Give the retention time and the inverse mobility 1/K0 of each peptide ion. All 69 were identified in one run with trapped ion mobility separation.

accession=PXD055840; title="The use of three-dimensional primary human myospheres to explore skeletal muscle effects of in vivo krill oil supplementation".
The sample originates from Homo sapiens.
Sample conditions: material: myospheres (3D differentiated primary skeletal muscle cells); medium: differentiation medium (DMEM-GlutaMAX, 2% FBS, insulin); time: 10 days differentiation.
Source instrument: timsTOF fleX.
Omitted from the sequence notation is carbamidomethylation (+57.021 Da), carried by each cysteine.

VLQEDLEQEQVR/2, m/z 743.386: 18.8 min, 1/K0 0.986
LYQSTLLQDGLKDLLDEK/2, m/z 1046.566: 40.4 min, 1/K0 1.267
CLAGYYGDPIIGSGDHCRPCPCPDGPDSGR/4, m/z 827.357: 23.8 min, 1/K0 0.955
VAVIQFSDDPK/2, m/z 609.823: 24.2 min, 1/K0 0.912
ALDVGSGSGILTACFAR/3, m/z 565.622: 33.3 min, 1/K0 0.857
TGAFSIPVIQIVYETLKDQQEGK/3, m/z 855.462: 42.1 min, 1/K0 1.030
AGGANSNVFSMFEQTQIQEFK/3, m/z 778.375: 38.9 min, 1/K0 0.943
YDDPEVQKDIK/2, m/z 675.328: 12.2 min, 1/K0 0.914
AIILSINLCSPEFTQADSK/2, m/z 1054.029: 37.2 min, 1/K0 1.178
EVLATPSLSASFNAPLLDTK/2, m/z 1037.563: 37.0 min, 1/K0 1.187
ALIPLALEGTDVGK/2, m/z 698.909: 34.8 min, 1/K0 0.988
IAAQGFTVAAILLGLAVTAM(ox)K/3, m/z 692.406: 42.1 min, 1/K0 0.991
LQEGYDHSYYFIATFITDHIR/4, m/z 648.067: 41.7 min, 1/K0 0.896
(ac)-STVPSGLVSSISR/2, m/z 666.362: 24.2 min, 1/K0 0.936
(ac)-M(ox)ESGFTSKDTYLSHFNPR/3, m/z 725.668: 26.5 min, 1/K0 0.956
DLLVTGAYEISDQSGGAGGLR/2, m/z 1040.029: 33.3 min, 1/K0 1.152
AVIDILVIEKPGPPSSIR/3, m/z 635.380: 33.6 min, 1/K0 0.874
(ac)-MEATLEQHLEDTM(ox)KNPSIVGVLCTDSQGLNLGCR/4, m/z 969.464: 40.5 min, 1/K0 1.128
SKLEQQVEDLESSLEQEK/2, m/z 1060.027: 33.2 min, 1/K0 1.179
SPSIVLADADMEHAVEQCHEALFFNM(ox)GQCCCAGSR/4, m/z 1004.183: 34.0 min, 1/K0 1.069
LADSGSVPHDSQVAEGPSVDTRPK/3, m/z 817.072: 14.0 min, 1/K0 1.044
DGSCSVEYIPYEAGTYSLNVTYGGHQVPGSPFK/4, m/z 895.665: 35.5 min, 1/K0 1.030
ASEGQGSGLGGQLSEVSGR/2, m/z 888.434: 20.8 min, 1/K0 1.056
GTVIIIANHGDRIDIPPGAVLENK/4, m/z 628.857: 29.9 min, 1/K0 0.882
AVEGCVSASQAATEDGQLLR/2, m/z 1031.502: 23.6 min, 1/K0 1.191
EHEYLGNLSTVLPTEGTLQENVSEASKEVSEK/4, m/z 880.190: 33.9 min, 1/K0 1.021
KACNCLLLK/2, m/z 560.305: 14.2 min, 1/K0 0.862
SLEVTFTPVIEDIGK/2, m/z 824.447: 37.6 min, 1/K0 1.050
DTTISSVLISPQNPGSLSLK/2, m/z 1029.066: 35.1 min, 1/K0 1.169
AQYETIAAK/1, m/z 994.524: 11.7 min, 1/K0 1.277
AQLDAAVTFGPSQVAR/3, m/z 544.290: 27.7 min, 1/K0 0.857
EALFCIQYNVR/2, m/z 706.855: 32.3 min, 1/K0 0.960
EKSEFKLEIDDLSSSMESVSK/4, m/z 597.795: 31.9 min, 1/K0 0.859
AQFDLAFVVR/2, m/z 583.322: 35.5 min, 1/K0 0.881
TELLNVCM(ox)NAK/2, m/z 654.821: 20.0 min, 1/K0 0.938
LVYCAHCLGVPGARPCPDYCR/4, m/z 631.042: 21.4 min, 1/K0 0.934
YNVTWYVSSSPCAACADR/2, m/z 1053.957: 29.2 min, 1/K0 1.151
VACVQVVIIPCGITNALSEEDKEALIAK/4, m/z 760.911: 38.6 min, 1/K0 0.986
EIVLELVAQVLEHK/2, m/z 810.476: 42.1 min, 1/K0 1.096
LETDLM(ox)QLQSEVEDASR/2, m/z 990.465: 34.0 min, 1/K0 1.129
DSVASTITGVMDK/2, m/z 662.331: 30.2 min, 1/K0 0.921
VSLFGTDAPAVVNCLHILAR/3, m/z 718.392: 39.0 min, 1/K0 0.962
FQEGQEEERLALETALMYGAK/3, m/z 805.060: 35.2 min, 1/K0 1.013
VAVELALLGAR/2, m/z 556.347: 34.2 min, 1/K0 0.899
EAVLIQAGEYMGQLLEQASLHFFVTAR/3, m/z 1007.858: 42.1 min, 1/K0 1.145
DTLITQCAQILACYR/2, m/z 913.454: 34.7 min, 1/K0 1.101
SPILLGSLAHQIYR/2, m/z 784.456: 32.4 min, 1/K0 1.069
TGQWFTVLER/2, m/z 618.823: 33.8 min, 1/K0 0.885
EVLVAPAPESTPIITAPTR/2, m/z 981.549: 30.9 min, 1/K0 1.159
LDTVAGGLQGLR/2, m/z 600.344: 28.1 min, 1/K0 0.882
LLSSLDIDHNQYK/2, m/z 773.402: 22.3 min, 1/K0 1.065
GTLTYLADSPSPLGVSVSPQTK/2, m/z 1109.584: 33.1 min, 1/K0 1.213
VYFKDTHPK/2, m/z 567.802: 7.6 min, 1/K0 0.858
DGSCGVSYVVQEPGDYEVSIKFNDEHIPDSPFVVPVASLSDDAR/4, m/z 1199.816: 40.2 min, 1/K0 1.175
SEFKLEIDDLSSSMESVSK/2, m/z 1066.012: 33.7 min, 1/K0 1.191
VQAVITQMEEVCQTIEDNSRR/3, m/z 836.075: 36.1 min, 1/K0 1.008
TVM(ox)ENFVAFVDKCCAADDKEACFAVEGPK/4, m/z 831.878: 32.1 min, 1/K0 1.014
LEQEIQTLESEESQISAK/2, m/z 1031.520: 30.5 min, 1/K0 1.194
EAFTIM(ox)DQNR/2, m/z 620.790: 17.2 min, 1/K0 0.872
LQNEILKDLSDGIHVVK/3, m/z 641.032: 32.8 min, 1/K0 0.903
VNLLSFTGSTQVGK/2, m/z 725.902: 32.3 min, 1/K0 0.976
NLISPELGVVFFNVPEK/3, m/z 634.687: 41.8 min, 1/K0 0.901
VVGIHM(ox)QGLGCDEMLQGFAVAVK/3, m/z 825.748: 33.6 min, 1/K0 0.942
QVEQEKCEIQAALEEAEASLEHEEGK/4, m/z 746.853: 37.1 min, 1/K0 0.933
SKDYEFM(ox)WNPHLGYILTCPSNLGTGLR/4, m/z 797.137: 35.4 min, 1/K0 0.922
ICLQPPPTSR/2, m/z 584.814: 18.9 min, 1/K0 0.854
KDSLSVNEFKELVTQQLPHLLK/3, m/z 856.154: 38.1 min, 1/K0 1.074
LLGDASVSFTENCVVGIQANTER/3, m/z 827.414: 33.6 min, 1/K0 0.994
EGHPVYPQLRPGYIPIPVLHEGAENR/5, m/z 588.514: 31.3 min, 1/K0 0.899